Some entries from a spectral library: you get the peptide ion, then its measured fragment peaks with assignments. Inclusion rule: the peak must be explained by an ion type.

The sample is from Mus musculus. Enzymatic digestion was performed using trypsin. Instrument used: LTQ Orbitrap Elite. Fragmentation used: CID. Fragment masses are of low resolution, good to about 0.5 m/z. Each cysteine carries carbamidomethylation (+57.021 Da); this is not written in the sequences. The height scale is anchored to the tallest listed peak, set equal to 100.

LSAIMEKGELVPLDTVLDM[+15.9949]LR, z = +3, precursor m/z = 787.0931
288.17, 9 "y2"
488.43, 9 "a5"
550.40, 44 "y4"
586.31, 36 "b11^2+"
595.09, 99 "y10^2+"
645.40, 12 "b6"
663.42, 74 "y5"
664.53, 21 "y5 isotope"
756.47, 8 "b7-NH3 or y13-H2O^2+"
765.62, 21 "y13^2+"
863.59, 10 "y7"
896.80, 9 "b17-H2O^2+"
1072.80, 25 "b10"
1073.92, 9 "b10 isotope"
1093.38, 15 "b20^2+"
1171.75, 100 "b11"
1172.84, 33 "b11 isotope"
1188.72, 71 "y10"
1189.75, 15 "y10 isotope"
ID confidence: firm, 99%

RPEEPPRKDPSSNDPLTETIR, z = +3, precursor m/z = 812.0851
254.16, 7 "b2"
383.33, 7 "b3"
389.42, 5 "y3"
501.39, 5 "y4-NH3"
512.22, 21 "b4"
513.39, 8 "b4 isotope"
544.42, 14 "b9-H2O^2+"
553.51, 100 "b9^2+"
794.58, 18 "b14-H2O^2+"
803.47, 23 "b14^2+"
829.53, 76 "y7"
830.50, 29 "y7 isotope"
962.05, 7 "y17^2+"
1023.59, 5 "b18^2+"
1026.78, 6 "y18^2+"
1091.08, 3 "y19^2+"
1329.77, 60 "y12"
1330.78, 37 "y12 isotope"
ID confidence: firm, 99%